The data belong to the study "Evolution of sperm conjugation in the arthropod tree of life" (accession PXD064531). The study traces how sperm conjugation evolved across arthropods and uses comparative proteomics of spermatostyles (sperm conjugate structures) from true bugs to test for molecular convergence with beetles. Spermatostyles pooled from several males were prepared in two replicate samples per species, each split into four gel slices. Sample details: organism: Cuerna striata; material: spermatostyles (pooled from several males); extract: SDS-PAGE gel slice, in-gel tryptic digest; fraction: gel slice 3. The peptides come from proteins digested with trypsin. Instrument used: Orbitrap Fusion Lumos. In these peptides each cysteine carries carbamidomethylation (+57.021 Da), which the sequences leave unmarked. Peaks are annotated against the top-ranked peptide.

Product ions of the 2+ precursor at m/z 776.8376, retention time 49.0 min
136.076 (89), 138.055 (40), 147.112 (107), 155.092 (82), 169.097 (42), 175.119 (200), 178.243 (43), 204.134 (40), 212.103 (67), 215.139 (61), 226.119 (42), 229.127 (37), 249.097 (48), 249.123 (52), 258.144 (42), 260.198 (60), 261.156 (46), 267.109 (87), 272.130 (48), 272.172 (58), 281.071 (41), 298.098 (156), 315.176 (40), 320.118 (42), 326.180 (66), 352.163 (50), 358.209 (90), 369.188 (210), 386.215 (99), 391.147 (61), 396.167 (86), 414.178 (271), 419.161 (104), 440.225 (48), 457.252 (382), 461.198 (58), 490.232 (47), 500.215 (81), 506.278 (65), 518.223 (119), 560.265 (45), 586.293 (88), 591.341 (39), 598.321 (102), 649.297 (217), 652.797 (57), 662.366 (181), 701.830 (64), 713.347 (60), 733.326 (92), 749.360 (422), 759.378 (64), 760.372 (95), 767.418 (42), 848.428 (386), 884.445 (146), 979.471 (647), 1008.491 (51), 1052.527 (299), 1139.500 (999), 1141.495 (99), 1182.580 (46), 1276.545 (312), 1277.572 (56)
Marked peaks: 175.119 -> y1 | 386.215 -> y3 | 457.252 -> y4 | 586.293 -> y5 | 749.360 -> y6 | 848.428 -> y7 | 979.471 -> y8 | 490.232 -> y8²⁺ | 1139.500 -> y9 | 414.178 -> b3 | 369.188 -> y3-NH3 | 440.225 -> y4-NH3 | 396.167 -> b3-H2O | 249.123 -> a2 | 169.097 -> int AP | 212.103 -> int PN | 249.097 -> int EH-H2O | 267.109 -> int EH | 298.098 -> int HC | 391.147 -> int CMV | 136.076 -> imm Y
Best match: FEHCMVYEAPNR - firm
Chemical formula: C67H97N19O20S2
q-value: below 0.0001
Source protein: NADH dehydrogenase [ubiquinone] 1 beta subcomplex subunit 10 (g.16703, A0A1B6FQ70)
Precursor neutral mass: 1551.661 Da
Order not shown by the fragments: F1-H3, P10-N11